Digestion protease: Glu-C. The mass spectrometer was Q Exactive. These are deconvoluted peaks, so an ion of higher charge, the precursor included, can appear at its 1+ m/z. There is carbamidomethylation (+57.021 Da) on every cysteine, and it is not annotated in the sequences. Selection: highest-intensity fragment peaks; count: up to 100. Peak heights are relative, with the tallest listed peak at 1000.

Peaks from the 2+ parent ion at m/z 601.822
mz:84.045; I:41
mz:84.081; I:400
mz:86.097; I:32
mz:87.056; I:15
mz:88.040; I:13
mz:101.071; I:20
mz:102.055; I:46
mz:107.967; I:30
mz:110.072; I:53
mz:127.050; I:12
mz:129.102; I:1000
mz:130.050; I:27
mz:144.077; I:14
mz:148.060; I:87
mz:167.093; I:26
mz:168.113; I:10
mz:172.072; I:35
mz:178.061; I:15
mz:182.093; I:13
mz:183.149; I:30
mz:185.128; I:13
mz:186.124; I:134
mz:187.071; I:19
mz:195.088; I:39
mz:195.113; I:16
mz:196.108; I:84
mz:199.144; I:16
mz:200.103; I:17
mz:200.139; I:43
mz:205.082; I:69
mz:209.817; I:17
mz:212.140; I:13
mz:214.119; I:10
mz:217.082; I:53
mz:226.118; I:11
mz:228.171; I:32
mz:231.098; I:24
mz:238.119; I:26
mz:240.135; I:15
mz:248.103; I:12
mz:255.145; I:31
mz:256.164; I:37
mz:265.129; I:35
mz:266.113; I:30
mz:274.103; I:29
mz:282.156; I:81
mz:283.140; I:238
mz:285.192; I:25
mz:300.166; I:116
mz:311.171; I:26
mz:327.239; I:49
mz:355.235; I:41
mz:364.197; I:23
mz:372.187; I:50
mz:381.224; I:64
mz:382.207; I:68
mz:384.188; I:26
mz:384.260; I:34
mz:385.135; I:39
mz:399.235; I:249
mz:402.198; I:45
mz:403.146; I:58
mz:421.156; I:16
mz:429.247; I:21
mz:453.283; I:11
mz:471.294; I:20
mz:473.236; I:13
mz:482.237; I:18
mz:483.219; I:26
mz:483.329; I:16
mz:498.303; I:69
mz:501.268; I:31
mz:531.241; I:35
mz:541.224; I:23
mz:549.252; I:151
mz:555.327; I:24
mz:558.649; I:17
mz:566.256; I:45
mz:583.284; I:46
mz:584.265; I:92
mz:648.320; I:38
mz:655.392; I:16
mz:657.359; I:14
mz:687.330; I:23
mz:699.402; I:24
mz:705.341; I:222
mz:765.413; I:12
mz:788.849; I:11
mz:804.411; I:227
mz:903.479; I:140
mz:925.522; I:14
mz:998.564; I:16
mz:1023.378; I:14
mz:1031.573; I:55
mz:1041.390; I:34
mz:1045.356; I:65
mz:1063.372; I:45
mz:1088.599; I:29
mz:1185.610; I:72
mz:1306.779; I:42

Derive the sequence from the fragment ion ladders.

Precursor neutral mass is 1201.629 Da (m/z 601.822, charge state 2+).

y-ion series, C-terminus onward, starting at 19.018 (water plus a proton):
y1 148.060: +129.042 = E
y2 205.082: +57.022 = G
y4 421.156: +216.074 = perhaps D + T, or E + S (order unknown)
y5 549.252: +128.096 = K
y6 648.320: +99.068 = V
y7 705.341: +57.021 = G
y8 804.411: +99.070 = V
y9 903.479: +99.068 = V
y10 1031.573: +128.094 = K
y11 1088.599: +57.026 = G
The whole peptide (MH+) lies 114.04 above the last y ion, matching N

b ladder as read from the N-terminus, with a proton (1.007) as the base:
b2 172.072: +171.065 = perhaps G + N (order unknown)
b3 300.166: +128.094 = K
b4 399.235: +99.069 = V
b5 498.303: +99.068 = V
b6 555.327: +57.024 = G
b 998.564: +443.237 = a gap (residues unknown)
Last b ion to whole peptide (MH+, less water): 186.06 = perhaps W, or A + D, or E + G (order unknown)

Reading, N- to C-terminus: NGKVVGVK[gap 216.074]GE (unresolved stretches are given as masses).

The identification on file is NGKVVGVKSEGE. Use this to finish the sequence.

The gap of 216.074 is SE, calculated 216.075.
Calculated mass 1201.630 Da; observed 1201.629 Da.

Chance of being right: 99%
Peak annotations: 84.045 is E-H2O immonium; 84.081 is K-NH3 immonium; 87.056 is a1; 102.055 is E immonium; 130.050 is y1-H2O; 144.077 is a2; 148.060 is y1; 172.072 is b2; 187.071 is y2-H2O; 205.082 is y2; 256.164 is VVG internal; 274.103 is SEG internal; 282.156 is b3-H2O; 283.140 is b3-NH3; 285.192 is GKV internal; 300.166 is b3; 327.239 is KVV internal; 355.235 is VVGV internal; 381.224 is b4-H2O; 382.207 is b4-NH3; 384.260 is GKVV internal; 399.235 is b4; 402.198 is KSEG internal; 403.146 is y4-H2O; 421.156 is y4; 498.303 is b5; 531.241 is y5-H2O; 549.252 is y5; 555.327 is b6; 648.320 is y6; 687.330 is y7-H2O; 705.341 is y7; 804.411 is y8; 903.479 is y9; 998.564 is b10; 1031.573 is y10; 1088.599 is y11